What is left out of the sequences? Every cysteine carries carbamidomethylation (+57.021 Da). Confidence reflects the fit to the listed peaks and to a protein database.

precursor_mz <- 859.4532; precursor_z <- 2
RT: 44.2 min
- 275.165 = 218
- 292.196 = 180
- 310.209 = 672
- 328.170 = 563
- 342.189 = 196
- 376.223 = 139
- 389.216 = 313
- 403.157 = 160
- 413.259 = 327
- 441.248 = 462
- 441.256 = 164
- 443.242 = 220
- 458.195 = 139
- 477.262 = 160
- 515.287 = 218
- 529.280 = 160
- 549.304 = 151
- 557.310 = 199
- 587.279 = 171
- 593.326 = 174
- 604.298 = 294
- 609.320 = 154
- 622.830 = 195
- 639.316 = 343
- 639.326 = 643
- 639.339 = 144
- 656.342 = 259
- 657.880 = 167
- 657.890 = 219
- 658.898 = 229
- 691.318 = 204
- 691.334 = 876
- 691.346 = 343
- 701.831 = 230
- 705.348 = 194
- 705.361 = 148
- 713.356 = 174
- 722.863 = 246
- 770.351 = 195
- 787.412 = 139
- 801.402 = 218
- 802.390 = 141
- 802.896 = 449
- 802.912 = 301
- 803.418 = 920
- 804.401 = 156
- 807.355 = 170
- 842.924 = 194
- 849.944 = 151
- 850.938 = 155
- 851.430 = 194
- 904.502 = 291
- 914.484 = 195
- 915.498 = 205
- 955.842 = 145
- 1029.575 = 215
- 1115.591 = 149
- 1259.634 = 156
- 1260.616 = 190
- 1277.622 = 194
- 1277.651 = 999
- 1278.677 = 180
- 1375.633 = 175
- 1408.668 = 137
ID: IPVMPNYVISQSNQK, probability 99%
Precursor mass error: +2.9 ppm
Matched intensity: 39%
Bond coverage: 7 of 14
Residues whose order the peaks leave open: P2-V3, P5-V8, Q11-S12, N13-K15
Assignments:
* 310.209 = b3
* 328.170 = int(PVM)
* 376.223 = int(YVI)
* 389.216 = y3
* 413.259 = a4
* 441.256 = b4
* 443.242 = y8-H2O(2+)
* 587.279 = y5-NH3
* 604.298 = y5
* 639.326 = y11(2+)
* 691.334 = y6
* 802.912 = y14(2+)
* 850.938 = p-NH3(2+)
* 914.484 = b8
* 1259.634 = y11-H2O
* 1260.616 = y11-NH3
* 1277.651 = y11
* 1408.668 = y12

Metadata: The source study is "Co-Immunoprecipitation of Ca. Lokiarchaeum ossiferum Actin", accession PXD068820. This sample is of Candidatus Lokiarchaeum ossiferum origin. The study asks which proteins interact with the archaeal actin homologue (Lokiactin) in the Asgard archaeon Candidatus Lokiarchaeum ossiferum, as part of work on actin-dependent protrusion dynamics and crawling motility. Formaldehyde-crosslinked enrichment cultures were lysed, and Lokiactin complexes were immunoprecipitated with an anti-Lokiactin antibody, with IgG beads as the negative control, in replicate pull-downs. Recorded for this sample: material: formaldehyde-crosslinked cell lysate; treatment: IgG beads (control); extract: immunoprecipitation, on-bead digest. Digestion was done with trypsin. The mass spectrometer used for acquisition was timsTOF HT.